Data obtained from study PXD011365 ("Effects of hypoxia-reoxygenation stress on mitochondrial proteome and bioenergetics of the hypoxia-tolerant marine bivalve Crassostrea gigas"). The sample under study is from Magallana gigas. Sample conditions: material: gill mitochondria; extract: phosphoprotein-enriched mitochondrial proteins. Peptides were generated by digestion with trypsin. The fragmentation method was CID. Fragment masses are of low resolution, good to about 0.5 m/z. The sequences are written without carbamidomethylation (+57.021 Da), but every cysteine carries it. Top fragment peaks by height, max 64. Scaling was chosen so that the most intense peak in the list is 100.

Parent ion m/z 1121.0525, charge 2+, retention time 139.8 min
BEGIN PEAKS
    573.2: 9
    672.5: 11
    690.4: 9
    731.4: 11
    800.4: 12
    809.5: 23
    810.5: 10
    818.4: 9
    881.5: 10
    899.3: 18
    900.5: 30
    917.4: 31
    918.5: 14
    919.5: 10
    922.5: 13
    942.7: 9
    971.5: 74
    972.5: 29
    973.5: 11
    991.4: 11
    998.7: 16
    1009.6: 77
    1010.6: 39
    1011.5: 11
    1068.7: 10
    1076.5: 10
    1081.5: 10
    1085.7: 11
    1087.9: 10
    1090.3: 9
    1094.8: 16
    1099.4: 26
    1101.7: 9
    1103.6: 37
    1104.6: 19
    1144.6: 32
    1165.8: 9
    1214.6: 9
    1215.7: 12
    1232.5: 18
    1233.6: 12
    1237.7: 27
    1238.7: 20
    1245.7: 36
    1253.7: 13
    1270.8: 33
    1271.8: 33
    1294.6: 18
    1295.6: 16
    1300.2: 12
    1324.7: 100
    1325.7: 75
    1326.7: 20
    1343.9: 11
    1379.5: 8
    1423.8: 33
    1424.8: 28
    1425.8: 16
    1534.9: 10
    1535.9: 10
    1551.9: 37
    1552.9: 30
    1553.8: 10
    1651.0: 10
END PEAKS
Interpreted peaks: y7 809.5 | y8 922.5 | y9 1009.6 | y11 1237.7 | y12 1324.7 | y13 1423.8 | y14 1551.9 | y15 1651.0 | b7 818.4 | b8 917.4 | b11 1232.5 | b5-H2O 573.2 | b7-H2O 800.4 | b11-H2O 1214.6 | y6-H2O or b6 690.4 | y7 isotope 810.5 | b8 isotope 918.5 | y9 isotope 1010.6 | b11 isotope 1233.6 | y11 isotope 1238.7 | y12 isotope 1325.7 | y13 isotope 1424.8 | y14 isotope 1552.9
ID: WSSDDVQVSDISLTDYIAVK, probability 0.90
Modified residues: none; Chemical formula: C99H153N23O36; Error: +2.5 ppm; Share of listed intensity explained: 47%; Bonds covered: 8 of 19; Observed mass: 2240.090 Da